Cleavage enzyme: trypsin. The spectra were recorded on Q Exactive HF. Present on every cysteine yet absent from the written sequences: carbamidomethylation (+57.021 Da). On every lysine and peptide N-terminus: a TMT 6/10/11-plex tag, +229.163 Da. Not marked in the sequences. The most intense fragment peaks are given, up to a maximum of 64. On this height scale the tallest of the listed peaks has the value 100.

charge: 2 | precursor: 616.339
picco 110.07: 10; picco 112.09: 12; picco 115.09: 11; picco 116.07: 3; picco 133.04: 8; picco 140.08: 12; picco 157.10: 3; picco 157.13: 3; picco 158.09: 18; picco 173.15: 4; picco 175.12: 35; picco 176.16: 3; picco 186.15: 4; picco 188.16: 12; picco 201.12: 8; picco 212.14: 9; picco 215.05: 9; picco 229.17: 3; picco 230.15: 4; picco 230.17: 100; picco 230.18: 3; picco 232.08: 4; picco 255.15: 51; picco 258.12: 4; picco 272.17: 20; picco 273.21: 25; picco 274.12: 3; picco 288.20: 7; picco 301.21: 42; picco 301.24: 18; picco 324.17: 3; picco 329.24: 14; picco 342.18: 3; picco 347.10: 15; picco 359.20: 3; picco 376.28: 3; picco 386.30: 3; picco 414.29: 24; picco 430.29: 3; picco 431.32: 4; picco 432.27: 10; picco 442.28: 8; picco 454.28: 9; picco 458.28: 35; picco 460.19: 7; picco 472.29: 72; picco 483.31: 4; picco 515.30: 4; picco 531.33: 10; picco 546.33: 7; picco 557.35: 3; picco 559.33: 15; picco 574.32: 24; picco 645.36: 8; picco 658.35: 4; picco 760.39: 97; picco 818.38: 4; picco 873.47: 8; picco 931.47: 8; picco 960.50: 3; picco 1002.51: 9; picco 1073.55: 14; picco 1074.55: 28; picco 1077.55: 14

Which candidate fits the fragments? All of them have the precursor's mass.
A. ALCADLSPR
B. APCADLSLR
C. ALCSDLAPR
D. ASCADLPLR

A (ALCADLSPR).

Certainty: very strong, 99%
Peak identities: 112.09 -> immonium R-NH3 | 133.04 -> immonium C(cam) | 158.09 -> y(1)-NH3+ | 175.12 -> y(1)+ | 201.12 -> internal LS | 230.17 -> tag ion | 232.08 -> internal CA | 255.15 -> y(2)-NH3+ | 272.17 -> y(2)+ | 273.21 -> a(1)+ | 274.12 -> internal LC | 301.21 -> b(1)+ | 342.18 -> y(3)-NH3+ | 347.10 -> internal CAD | 359.20 -> y(3)+ | 386.30 -> a(2)+ | 414.29 -> b(2)+ | 454.28 -> y(4)-H2O+ | 460.19 -> internal LCAD | 472.29 -> y(4)+ | 546.33 -> a(3)+ | 574.32 -> b(3)+ | 645.36 -> b(4)+ | 658.35 -> y(6)+ | 760.39 -> b(5)+ | 818.38 -> y(7)+ | 873.47 -> b(6)+ | 931.47 -> y(8)+ | 960.50 -> b(7)+